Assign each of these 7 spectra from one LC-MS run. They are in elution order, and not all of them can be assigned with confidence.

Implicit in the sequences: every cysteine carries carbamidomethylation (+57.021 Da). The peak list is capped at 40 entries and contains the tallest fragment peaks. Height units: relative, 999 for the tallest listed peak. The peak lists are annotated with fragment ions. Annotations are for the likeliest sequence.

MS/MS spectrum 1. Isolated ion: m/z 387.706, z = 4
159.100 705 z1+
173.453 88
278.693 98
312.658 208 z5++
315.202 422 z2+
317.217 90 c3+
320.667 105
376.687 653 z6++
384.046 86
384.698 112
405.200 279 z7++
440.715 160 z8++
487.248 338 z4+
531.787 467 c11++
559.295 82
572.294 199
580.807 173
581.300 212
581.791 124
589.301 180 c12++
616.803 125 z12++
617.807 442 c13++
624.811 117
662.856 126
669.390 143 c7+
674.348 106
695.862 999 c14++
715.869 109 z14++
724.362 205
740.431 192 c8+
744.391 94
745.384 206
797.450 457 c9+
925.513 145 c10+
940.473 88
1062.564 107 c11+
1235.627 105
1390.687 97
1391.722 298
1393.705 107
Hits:
#1 TVVTPGPAGQHDGRR	very strong, 99%
Modified residues: none
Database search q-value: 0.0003

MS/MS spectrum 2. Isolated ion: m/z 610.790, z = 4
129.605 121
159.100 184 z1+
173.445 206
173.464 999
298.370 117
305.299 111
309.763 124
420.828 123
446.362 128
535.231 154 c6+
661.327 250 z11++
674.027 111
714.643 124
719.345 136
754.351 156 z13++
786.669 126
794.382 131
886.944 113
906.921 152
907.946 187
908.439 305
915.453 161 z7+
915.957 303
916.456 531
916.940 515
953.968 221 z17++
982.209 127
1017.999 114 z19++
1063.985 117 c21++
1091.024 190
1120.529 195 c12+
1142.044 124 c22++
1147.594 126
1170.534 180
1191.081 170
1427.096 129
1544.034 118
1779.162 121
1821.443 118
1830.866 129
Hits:
#1 MNSGAGSGVRADDPPPQSQQERR	strong, 90%
Modified residues: none
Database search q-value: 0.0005
Protein match: HECT-type E3 ubiquitin transferase (Herc1, E9PZP8)
Organism: Mus musculus

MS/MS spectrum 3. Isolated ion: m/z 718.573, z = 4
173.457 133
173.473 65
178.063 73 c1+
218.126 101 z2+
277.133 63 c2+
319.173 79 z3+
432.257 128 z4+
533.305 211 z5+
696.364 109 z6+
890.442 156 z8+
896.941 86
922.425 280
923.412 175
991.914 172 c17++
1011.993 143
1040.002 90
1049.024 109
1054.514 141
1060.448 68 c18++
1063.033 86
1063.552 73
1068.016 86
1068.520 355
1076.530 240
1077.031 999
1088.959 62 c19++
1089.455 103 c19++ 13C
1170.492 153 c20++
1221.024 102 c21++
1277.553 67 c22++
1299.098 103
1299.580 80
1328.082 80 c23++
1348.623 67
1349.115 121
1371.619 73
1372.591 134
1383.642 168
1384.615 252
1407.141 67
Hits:
#1 CVEVDCWDGPDGEPIVHHGYTLTSK	strong, 90%
Modified residues: only the fixed ones
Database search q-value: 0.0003
Protein match: 1-phosphatidylinositol 4,5-bisphosphate phosphodiesterase eta-2 (Plch2, A2AP18)
Organism: Mus musculus

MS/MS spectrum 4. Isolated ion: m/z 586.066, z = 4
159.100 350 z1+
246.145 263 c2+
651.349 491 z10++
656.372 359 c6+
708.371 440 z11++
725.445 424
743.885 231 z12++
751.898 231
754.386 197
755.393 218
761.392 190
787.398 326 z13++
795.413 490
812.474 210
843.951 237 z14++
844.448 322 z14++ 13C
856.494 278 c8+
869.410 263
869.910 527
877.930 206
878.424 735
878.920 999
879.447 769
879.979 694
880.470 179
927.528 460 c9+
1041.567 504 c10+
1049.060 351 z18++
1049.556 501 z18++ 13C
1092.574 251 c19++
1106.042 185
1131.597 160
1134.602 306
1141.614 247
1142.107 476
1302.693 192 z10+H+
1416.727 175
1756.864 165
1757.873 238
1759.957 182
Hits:
#1 VENKPALSANEQLCFLVRPR	strong, 90%
Modified residues: only the fixed ones
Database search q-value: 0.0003
Protein match: Vacuolar protein sorting-associated protein 33B (Vps33b, P59016)
Organism: Mus musculus

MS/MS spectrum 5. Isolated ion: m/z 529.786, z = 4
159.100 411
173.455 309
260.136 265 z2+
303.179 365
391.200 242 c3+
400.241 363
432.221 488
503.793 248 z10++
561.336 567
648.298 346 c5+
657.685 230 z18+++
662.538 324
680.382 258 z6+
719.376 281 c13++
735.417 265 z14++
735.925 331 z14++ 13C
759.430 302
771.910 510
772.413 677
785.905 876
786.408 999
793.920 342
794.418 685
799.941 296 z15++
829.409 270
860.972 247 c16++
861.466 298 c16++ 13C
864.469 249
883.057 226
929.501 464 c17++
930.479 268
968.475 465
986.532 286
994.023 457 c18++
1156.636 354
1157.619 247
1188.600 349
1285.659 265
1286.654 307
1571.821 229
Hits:
#1 ELMQEQVHVLGVGLAVHEK	very strong, 99%
Modified residues: none
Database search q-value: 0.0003
Protein match: Dedicator of cytokinesis protein 3 (Dock3, Q8CIQ7)
Organism: Mus musculus

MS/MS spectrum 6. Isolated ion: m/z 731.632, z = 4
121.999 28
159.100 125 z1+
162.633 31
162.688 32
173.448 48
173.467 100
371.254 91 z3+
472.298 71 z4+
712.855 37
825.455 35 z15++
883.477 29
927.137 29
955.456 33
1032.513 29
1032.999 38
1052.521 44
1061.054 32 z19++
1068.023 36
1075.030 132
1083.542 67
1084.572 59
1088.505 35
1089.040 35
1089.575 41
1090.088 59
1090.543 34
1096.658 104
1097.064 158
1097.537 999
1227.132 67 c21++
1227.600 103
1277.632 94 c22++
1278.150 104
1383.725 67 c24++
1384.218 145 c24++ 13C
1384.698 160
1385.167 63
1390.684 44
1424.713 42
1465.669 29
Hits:
#1 EFVPWQQDLDDSVKPAQQARPTVIR	weak, 60%

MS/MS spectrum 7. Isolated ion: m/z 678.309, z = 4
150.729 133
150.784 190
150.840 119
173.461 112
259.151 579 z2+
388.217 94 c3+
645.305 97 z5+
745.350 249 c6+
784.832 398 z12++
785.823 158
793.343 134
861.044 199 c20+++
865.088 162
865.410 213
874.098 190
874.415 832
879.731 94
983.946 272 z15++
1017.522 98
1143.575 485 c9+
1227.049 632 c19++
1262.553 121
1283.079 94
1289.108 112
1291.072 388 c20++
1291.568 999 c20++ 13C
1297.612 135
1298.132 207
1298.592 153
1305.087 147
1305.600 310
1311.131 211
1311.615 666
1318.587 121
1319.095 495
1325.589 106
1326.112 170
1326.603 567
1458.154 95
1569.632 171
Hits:
#1 LQEDNQELRDLCCFLDDDRQK	strong, 90%
Modified residues: only the fixed ones
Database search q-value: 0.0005
Protein match: Coiled-coil domain-containing protein 85A (Ccdc85a, Q5SP85)
Organism: Mus musculus

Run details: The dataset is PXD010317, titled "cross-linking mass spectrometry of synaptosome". The biological source of the sample is Mus musculus. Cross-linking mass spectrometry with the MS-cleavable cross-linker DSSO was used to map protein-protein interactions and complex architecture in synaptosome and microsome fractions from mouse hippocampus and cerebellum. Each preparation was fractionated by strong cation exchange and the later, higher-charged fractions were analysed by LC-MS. Sample conditions: run type: fraction series; strain: C57BL/6; material: hippocampus; extract: synaptosome fraction; treatment: DSSO cross-linking; fraction: SCX fraction 17. Digestion was done with trypsin. Mass spectrometer LTQ Orbitrap Elite, fragmentation ETD.